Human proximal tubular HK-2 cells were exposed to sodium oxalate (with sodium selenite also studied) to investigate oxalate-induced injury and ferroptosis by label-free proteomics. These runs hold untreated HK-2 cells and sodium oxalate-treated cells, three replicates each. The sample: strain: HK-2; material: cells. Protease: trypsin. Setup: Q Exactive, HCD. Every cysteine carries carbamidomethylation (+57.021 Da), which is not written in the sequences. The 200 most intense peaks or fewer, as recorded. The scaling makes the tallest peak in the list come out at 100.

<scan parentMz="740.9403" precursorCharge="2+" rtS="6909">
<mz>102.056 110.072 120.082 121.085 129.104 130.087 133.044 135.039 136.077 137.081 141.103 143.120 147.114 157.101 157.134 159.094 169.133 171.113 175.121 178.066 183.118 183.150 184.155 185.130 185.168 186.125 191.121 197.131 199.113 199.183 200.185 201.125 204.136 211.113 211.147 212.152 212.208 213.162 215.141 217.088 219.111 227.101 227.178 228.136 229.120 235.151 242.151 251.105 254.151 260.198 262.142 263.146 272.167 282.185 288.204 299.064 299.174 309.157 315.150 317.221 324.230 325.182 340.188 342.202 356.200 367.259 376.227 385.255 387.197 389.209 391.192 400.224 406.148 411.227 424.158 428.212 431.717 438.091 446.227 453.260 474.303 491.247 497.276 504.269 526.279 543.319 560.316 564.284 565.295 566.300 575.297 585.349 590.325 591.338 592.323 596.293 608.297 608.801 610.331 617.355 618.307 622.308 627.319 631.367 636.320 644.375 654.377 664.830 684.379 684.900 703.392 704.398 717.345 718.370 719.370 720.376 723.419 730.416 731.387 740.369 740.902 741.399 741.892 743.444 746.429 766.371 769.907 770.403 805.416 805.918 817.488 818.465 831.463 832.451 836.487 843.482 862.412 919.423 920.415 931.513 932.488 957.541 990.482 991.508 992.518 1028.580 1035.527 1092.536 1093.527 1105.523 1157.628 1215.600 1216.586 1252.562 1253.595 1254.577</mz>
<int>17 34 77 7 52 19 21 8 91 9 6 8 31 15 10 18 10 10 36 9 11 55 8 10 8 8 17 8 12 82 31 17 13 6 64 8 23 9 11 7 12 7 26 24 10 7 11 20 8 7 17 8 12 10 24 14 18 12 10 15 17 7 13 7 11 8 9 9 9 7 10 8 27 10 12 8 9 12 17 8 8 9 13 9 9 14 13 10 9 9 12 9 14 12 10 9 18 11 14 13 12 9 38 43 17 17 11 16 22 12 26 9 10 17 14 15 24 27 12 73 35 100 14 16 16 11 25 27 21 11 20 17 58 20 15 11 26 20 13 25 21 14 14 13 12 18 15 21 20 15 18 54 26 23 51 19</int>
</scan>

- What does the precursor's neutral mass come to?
  (m/z − 1.00728) × 2 = 1479.866 Da.

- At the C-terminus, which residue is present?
  Lysine [K].

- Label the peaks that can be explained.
  147.114 y1, 204.136 y2, 317.221 y3, 631.367 y5, 730.416 y6, 957.541 y8, 1028.580 y9, 1157.628 y10, 684.379 y12^2, 211.147 b2, 324.230 b3, 129.104 y1-H2O, 130.087 y1-NH3, 186.125 y2-H2O, 183.150 a2, 102.056 immonium E, 159.094 immonium W, 184.155 a2+i, 212.152 b2+i

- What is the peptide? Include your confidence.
  LPIEANLVWQLGK
Chance of being right: 99%
Other possibilities: none found

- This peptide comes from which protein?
  Heat shock protein 105 kDa (HSPH1, Q92598), residues 596 to 608.

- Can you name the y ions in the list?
  y1, y2, y3, y5, y6, y8, y9, y10 and y12.

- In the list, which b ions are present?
  b2 and b3.